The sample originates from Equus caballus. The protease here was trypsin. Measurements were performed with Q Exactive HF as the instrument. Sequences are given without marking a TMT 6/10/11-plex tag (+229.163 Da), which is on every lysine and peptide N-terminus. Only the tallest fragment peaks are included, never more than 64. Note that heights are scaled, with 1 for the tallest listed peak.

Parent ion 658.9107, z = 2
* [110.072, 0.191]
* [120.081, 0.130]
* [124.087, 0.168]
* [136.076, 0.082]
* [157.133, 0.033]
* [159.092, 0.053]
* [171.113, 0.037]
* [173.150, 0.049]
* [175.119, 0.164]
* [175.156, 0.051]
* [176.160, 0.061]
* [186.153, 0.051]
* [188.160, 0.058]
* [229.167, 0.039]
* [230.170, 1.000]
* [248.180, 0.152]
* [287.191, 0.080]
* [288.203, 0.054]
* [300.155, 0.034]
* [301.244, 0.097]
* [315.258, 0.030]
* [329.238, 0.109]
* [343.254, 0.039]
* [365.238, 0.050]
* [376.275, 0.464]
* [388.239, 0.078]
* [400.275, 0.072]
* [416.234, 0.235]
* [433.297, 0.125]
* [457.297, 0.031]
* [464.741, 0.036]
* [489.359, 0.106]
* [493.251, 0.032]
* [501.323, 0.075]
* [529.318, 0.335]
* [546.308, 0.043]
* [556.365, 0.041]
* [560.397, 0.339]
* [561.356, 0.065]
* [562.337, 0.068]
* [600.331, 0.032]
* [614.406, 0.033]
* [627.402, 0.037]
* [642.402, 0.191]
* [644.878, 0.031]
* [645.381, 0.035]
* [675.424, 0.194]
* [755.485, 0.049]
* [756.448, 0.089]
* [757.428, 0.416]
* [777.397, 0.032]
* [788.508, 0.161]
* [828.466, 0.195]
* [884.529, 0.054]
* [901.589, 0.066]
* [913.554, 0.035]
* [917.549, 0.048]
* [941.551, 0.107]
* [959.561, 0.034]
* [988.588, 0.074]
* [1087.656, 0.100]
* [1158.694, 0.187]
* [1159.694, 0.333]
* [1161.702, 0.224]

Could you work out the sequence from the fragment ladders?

Precursor m/z 658.9107, charge 2+, neutral mass 1315.807 Da.

y ions: C-terminus first, starting mass water plus a proton (19.018):
y1 376.275: +357.257 = K(+229.16)
y2 489.359: +113.084 = L/I
y3 560.397: +71.038 = A
y4 675.424: +115.027 = D
y5 788.508: +113.084 = L/I
y6 901.589: +113.081 = L/I
Gap from the last y ion to MH+: 415.23 = maybe W, or A + D, or E + G, after taking off the terminal +229.16; order not shown

Reading from the N-terminal end, the b series starts at a proton (1.007):
b1 287.191: +286.184 = G with the terminal +229.16
b2 416.234: +129.043 = E
b3 529.318: +113.084 = L/I
b4 642.402: +113.084 = L/I
b5 757.428: +115.026 = D
b6 828.466: +71.038 = A
b7 941.551: +113.085 = L/I
Step from the final b ion to the whole peptide (MH+ - H2O): 357.25 = K(+229.16)

The peptide matched here is GELLDAIK; its mass is calculated as 1315.812 Da. Caveat: nothing in these steps tells L from I.

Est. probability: 0.99
Peak labels:
230.17 → whole tag
287.19 → b1
300.16 → int. LDA
376.28 → y1
388.24 → a2
416.23 → b2
489.36 → y2
501.32 → a3
529.32 → b3
560.40 → y3
614.41 → a4
642.40 → b4
675.42 → y4
757.43 → b5
788.51 → y5
828.47 → b6
901.59 → y6
913.55 → a7
941.55 → b7